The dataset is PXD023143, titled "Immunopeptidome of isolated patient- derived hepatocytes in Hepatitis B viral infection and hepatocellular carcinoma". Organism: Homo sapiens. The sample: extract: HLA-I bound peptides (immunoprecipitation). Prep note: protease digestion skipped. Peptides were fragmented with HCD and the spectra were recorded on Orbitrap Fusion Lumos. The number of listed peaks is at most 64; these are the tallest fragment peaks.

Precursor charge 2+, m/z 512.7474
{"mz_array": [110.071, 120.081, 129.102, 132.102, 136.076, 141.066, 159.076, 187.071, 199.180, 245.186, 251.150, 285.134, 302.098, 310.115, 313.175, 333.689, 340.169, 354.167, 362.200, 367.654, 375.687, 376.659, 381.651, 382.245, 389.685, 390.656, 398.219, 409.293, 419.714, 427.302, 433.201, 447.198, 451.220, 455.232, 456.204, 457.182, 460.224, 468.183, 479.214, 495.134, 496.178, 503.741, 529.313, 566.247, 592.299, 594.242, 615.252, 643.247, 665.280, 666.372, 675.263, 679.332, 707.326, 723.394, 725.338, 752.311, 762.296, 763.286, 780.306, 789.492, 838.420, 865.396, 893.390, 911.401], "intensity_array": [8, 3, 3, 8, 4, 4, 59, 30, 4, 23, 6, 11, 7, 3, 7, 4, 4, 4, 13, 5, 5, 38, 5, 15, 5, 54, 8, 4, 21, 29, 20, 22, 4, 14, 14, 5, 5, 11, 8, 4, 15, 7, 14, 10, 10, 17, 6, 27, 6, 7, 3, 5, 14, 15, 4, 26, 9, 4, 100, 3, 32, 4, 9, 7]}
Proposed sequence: DADGHFHLI
P(correct): 99%
Next best: none close
Molecular formula: C46H65N13O14
Error: +2.8 ppm
Explained intensity: 71%
Bonds covered: 8 of 8
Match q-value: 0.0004
From protein: Phosphoacetylglucosamine mutase (PGM3, O95394)
Location: 288-296
Organism: Homo sapiens
Stretches of unproven order: none
Explained peaks:
110.071: Imm-H
120.081: Imm-F
132.102: y1
159.076: a2
187.071: b2
245.186: y2
251.150: internal HL
285.134: internal HF
302.098: b3
310.115: internal DGH
333.689: y5^2+
362.200: y6^2+
381.651: b7-18^2+
382.245: y3
390.656: b7^2+
398.219: internal FHL
419.714: y7^2+
447.198: b8^2+
455.232: y8^2+
457.182: internal DGHF
468.183: a5
479.214: internal GHFH
496.178: b5
503.741: parent-18^2+
529.313: y4
615.252: a6
643.247: b6
666.372: y5
723.394: y6
752.311: a7
762.296: b7-18
780.306: b7
838.420: y7
865.396: a8
893.390: b8